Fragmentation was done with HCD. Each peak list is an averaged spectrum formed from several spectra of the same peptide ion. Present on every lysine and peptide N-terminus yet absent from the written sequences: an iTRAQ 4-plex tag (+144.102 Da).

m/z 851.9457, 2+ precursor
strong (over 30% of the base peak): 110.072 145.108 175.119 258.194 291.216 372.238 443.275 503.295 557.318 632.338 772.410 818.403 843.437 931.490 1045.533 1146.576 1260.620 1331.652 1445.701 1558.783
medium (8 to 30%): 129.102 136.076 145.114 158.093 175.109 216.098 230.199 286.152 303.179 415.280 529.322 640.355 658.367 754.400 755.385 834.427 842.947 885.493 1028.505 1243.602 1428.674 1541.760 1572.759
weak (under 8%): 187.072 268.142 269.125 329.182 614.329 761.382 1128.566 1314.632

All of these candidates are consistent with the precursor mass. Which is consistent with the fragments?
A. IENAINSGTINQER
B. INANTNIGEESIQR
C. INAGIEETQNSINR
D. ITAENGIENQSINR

Candidate B, INANTNIGEESIQR. Number of matched b and y ions: 3 for A, 19 for B, 7 for C and 4 for D.

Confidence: 99%
Peak identities: y1 (175.119) | y2 (303.179) | y4 (503.295) | y5 (632.338) | y6 (761.382) | y7 (818.403) | y8 (931.490) | y9 (1045.533) | y10 (1146.576) | y11 (1260.620) | y12 (1331.652) | y13 (1445.701) | b1 (258.194) | b2 (372.238) | b3 (443.275) | b4 (557.318) | b5 (658.367) | b6 (772.410) | b7 (885.493) | y1-NH3 (158.093) | y2-NH3 (286.152) | y5-H2O (614.329) | y9-NH3 (1028.505) | y10-H2O (1128.566) | y11-NH3 (1243.602) | y12-NH3 (1314.632) | y13-NH3 (1428.674) | b5-H2O (640.355) | b6-H2O (754.400) | b6-NH3 (755.385) | a1 (230.199) | a3 (415.280) | a4 (529.322) | precursor-H2O(2+) (842.947) | precursor-NH3(2+) (843.437) | int. GE (187.072) | int. NT (216.098) | int. TNI (329.182) | cleaved tag (145.108)